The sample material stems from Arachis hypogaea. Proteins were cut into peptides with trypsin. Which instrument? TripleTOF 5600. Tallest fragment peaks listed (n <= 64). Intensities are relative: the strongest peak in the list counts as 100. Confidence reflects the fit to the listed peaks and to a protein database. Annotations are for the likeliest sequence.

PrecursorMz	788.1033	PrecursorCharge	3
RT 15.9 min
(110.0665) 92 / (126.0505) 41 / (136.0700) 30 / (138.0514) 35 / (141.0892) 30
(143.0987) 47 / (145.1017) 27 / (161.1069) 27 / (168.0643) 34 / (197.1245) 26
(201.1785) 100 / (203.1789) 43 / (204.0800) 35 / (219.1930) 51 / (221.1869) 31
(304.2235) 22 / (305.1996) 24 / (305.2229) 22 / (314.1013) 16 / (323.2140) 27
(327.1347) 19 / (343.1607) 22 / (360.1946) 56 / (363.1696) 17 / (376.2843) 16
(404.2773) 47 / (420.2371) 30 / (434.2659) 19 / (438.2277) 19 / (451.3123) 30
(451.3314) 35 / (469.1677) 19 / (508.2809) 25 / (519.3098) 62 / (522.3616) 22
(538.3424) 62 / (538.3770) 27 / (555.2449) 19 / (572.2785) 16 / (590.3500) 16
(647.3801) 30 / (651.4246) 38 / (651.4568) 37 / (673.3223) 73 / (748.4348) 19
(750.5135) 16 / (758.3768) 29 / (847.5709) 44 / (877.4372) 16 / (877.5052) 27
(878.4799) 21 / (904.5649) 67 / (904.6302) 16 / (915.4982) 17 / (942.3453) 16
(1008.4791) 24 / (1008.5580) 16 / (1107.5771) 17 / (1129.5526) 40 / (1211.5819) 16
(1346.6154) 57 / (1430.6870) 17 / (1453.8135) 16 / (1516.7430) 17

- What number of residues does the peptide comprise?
  Its length is 17 residues.

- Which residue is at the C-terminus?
  Lysine (K).

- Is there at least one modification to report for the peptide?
  Yes, namely an iTRAQ 8-plex tag on the N-terminus, deamidation on N2 and an iTRAQ 8-plex tag on K17.

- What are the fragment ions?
  376.2843 -> a1, 404.2773 -> b1, 451.3123 -> y1, 469.1677 -> int(HDTD), 519.3098 -> b2, 538.3424 -> y2, 590.3500 -> b3, 647.3801 -> b4, 651.4246 -> y3, 673.3223 -> b10++, 750.5135 -> y4, 758.3768 -> b12++, 847.5709 -> y5, 904.5649 -> y6, 1129.5526 -> b8

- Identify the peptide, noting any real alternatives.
  [iTRAQ8plex]-VN[Deamidated]AGTEHDTDLGPVISK[iTRAQ8plex] 0.99

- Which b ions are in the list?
  b1, b2, b3, b4, b8, b10 and b12.

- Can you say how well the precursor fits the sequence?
  +10.3 ppm, based on a calculated m/z of 788.0952.

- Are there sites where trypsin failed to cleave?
  Zero missed sites.

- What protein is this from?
  methylmalonate-semialdehyde dehydrogenase (CoA acylating) (Ahy_B03g063331, A0A444ZX37), residues 348 to 364; number of other genes with the same peptide: 1.